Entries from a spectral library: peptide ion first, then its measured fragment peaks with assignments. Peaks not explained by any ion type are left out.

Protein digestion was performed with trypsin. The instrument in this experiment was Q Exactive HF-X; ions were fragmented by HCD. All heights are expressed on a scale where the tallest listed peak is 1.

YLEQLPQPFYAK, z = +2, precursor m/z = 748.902
Masse 101.073, Int. 0.07 imm(Q)
Masse 120.083, Int. 0.06 imm(F)
Masse 129.104, Int. 0.09 y1-H2O
Masse 136.077, Int. 0.51 imm(Y)
Masse 147.115, Int. 0.09 y1
Masse 200.142, Int. 0.05 y2-H2O
Masse 201.126, Int. 0.05 y2-NH3
Masse 214.157, Int. 0.05 internal-QL-CO
Masse 218.153, Int. 0.08 y2
Masse 226.122, Int. 0.13 internal-PQ
Masse 240.101, Int. 0.13 internal-EQ-H2O
Masse 242.152, Int. 0.04 internal-QL
Masse 243.136, Int. 0.07 internal-LE
Masse 245.132, Int. 0.04 internal-PF
Masse 249.163, Int. 0.80 a2
Masse 258.112, Int. 0.21 internal-EQ
Masse 277.158, Int. 0.45 b2
Masse 353.187, Int. 0.08 internal-LEQ-H2O
Masse 371.197, Int. 0.19 internal-LEQ
Masse 381.219, Int. 0.08 y3
Masse 388.193, Int. 0.04 b3-H2O
Masse 406.202, Int. 0.14 b3
Masse 408.196, Int. 0.08 internal-PFY
Masse 425.732, Int. 0.08 y7 2+
Masse 470.245, Int. 0.07 internal-PQPF
Masse 479.233, Int. 0.07 internal-PFYA
Masse 484.283, Int. 0.05 internal-LEQL
Masse 534.268, Int. 0.34 b4
Masse 619.353, Int. 0.06 a5
Masse 625.343, Int. 0.60 y5
Masse 633.309, Int. 0.06 internal-PQPFY
Masse 647.349, Int. 0.09 b5
Masse 704.352, Int. 0.07 internal-PQPFYA
Masse 736.377, Int. 0.05 y6-NH3
Masse 850.456, Int. 1.00 y7
Masse 963.542, Int. 0.20 y8
Masse 1074.573, Int. 0.09 y9-NH3
Masse 1091.602, Int. 0.09 y9
Masse 1220.644, Int. 0.18 y10
Confidence: 99%